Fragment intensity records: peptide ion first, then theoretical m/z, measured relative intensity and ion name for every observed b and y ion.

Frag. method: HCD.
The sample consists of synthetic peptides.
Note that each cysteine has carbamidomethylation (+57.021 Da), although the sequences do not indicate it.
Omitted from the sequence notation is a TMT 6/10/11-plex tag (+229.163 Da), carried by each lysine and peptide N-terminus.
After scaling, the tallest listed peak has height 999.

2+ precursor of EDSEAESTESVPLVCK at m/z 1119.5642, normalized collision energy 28
359.213   60 b1; 376.276   110 y1; 474.240   270 b2
536.306   340 y2; 635.375   70 y3; 690.314   120 b4
761.352   140 b5; 845.512   999 y5; 890.394   200 b6
944.580   90 y6; 977.426   80 b7; 1031.612   140 y7
1160.655   120 y8; 1207.516   140 b9; 1294.548   100 b10
1348.734   130 y10; 1393.617   390 b11; 1548.814   60 y12

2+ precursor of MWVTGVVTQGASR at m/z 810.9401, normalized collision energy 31
175.119   285 y1; 361.211   999 b1; 547.290   714 b2
646.358   571 b3; 718.384   143 y7; 747.406   285 b4
804.428   285 b5; 874.474   428 y9; 903.496   428 b6
975.522   856 y10; 1002.564   285 b7; 1074.590   571 y11
1260.670   856 y12

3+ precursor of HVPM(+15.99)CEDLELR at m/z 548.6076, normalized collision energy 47
175.119   250 y1; 184.118   30 b1 2+; 233.652   40 b2 2+
282.179   50 b3 2+; 288.203   310 y2; 355.696   20 b4 2+
367.229   999 b1; 417.246   50 y3; 466.298   579 b2
530.330   200 y4; 645.357   80 y5; 774.399   50 y6
934.430   70 y7

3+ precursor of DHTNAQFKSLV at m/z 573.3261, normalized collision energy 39
118.086   60 y1; 231.170   210 y2; 241.632   500 b2 2+
292.156   460 b3 2+; 345.197   929 b1; 349.177   999 b4 2+
384.696   869 b5 2+; 448.725   130 b6 2+; 482.256   739 b2
583.304   150 b3; 675.460   240 y4; 687.391   80 y10 2+
697.347   200 b4; 768.384   140 b5; 822.529   230 y5
950.587   50 y6

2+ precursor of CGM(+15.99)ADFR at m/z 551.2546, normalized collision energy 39
175.119   90 y1; 322.187   999 y2; 390.201   50 b1
447.222   30 b2; 508.251   10 y4; 594.258   10 b3
780.322   100 b5

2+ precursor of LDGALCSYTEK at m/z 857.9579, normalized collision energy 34
343.254   330 b1; 376.276   579 y1; 458.281   999 b2
505.318   190 y2; 515.303   160 b3; 586.340   400 b4
606.366   280 y3; 699.424   280 b5; 769.429   150 y4
856.461   270 y5; 859.455   220 b6; 946.487   130 b7
1016.492   230 y6; 1109.550   90 b8; 1129.576   130 y7
1200.613   30 y8; 1210.598   60 b9; 1257.635   320 y9
1339.640   80 b10; 1372.662   140 y10

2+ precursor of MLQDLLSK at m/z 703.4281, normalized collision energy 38
361.211   839 b1; 376.276   350 y1; 463.308   589 y2
474.295   410 b2; 576.392   320 y3; 602.353   230 b3
689.476   579 y4; 717.380   999 b4; 804.503   240 y5
830.464   320 b5; 932.561   180 y6; 943.548   230 b6
1030.580   70 b7; 1045.646   220 y7

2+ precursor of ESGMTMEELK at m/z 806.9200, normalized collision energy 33
359.213   639 b1; 376.276   999 y1; 446.245   160 b2
489.360   609 y2; 503.266   110 b3; 618.402   420 y3
634.307   460 b4; 735.354   170 b5; 747.445   180 y4
866.395   350 b6; 878.485   360 y5; 979.533   380 y6
995.438   559 b7; 1124.480   739 b8; 1167.595   120 y8
1237.564   370 b9; 1254.627   759 y9

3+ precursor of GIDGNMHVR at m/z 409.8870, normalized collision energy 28
175.119   270 y1; 206.127   310 y3 2+; 271.647   230 y4 2+
274.187   480 y2; 287.192   60 b1; 328.668   70 y5 2+
357.179   270 y6 2+; 400.276   280 b2; 411.246   999 y3
414.693   30 y7 2+; 477.737   60 b7 2+; 515.303   509 b3
527.271   20 b8 2+; 542.287   280 y4; 572.324   380 b4
656.330   40 y5; 686.367   470 b5; 713.351   50 y6
817.408   110 b6; 828.378   30 y7

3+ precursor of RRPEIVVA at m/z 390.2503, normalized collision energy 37
189.123   30 y2; 271.690   30 b2 2+; 320.216   20 b3 2+
384.738   999 b4 2+; 386.271   10 b1; 441.280   330 b5 2+
490.814   150 b6 2+; 542.372   10 b2; 881.552   20 b5

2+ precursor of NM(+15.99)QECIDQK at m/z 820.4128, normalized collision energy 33
344.213   200 b1; 376.276   210 y1; 491.249   50 b2
504.334   999 y2; 619.361   130 y3; 732.445   50 y4
748.350   60 b4; 892.476   130 y5; 908.380   30 b5
1021.519   80 y6; 1136.491   160 b7; 1149.577   40 y7
1264.550   20 b8